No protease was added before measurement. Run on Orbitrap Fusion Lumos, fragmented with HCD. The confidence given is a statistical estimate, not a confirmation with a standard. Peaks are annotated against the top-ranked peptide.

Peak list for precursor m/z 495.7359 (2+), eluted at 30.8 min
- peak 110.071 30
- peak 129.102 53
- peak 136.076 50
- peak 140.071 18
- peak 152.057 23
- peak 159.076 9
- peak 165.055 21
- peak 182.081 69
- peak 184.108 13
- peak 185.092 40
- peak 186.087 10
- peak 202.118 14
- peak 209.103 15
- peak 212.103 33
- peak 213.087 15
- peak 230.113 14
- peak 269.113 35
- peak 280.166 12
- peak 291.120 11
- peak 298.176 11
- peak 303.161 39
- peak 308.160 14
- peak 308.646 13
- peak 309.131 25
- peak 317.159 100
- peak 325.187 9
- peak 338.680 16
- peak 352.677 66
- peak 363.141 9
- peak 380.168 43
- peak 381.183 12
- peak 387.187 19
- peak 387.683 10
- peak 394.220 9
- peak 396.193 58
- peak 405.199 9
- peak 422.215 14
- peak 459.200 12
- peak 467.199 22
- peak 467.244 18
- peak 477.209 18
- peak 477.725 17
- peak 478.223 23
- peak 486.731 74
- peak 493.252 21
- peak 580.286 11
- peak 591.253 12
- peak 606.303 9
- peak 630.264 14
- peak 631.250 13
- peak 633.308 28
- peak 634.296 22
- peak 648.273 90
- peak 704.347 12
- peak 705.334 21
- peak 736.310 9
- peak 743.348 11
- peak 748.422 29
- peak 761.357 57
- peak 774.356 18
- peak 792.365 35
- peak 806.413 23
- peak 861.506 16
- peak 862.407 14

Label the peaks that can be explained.
182.08: y1 +Y, 269.11: y2 +S, 477.21: y4 +HA, 591.25: y5 +N, 648.27: y6 +G, 761.36: y7 +I, 381.18: y7++, 862.41: y8 +T, 230.11: b2 +QT, 405.20: b8++, 459.20: y4-H2O, 630.26: y6-H2O, 631.25: y6-NH3, 743.35: y7-H2O, 212.10: b2-H2O, 213.09: b2-NH3, 325.19: b3-H2O, 633.31: b6-H2O, 634.30: b6-NH3, 317.16: b6-H2O++, 704.35: b7-H2O, 705.33: b7-NH3, 352.68: b7-H2O++, 792.37: b8-NH3, 396.19: b8-H2O++, 202.12: a2, 486.73: parent-H2O++, 159.08: int. AS, 209.10: int. HA, 309.13: int. GNH, 380.17: int. GNHA, 422.22: int. IGNH, 110.07: Imm-H, 136.08: Imm-Y

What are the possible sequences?
QTIGNHASY
Confidence: 99%
Other candidates: none

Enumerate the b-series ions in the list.
b2 and b8.

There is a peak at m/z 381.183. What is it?
At m/z 381.183 the ion is y7++, which denotes the last 7 residues (IGNHASY), charge 2+.

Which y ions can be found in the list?
y1, y2, y4, y5, y6, y7 and y8.